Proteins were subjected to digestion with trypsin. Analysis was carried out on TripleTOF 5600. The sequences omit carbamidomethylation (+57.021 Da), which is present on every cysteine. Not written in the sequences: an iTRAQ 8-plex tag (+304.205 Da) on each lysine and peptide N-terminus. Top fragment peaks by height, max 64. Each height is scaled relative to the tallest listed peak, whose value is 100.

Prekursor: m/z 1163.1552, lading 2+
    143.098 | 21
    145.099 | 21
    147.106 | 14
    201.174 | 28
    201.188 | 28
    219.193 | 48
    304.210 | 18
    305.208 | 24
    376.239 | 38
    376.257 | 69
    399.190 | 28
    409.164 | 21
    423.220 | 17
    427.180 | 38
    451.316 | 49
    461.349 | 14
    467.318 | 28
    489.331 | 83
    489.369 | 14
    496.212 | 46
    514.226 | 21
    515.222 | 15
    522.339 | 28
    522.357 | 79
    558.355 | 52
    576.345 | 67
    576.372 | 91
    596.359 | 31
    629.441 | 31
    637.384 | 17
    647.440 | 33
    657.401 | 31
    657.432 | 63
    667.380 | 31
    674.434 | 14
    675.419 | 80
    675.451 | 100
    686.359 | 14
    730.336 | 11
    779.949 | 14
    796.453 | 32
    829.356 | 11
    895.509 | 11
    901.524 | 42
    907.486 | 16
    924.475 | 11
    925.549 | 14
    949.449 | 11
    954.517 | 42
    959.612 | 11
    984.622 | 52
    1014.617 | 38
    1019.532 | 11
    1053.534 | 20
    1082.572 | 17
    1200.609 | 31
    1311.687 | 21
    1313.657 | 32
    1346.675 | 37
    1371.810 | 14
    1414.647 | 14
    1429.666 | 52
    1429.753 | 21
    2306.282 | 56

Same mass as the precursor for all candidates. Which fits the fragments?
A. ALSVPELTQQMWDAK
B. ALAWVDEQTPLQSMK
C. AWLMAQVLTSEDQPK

ALSVPELTQQMWDAK, labeled A. Matching b and y ions: 10 for A, 2 for B and 2 for C.

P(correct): 0.99
Identified fragments: 451.32 (y1), 489.33 (b2), 522.36 (y2), 558.36 (b3-H2O), 576.37 (b3), 637.38 (y3), 657.43 (b4-H2O), 901.52 (b6), 954.52 (y5), 1014.62 (b7), 1082.57 (y6), 1311.69 (y8)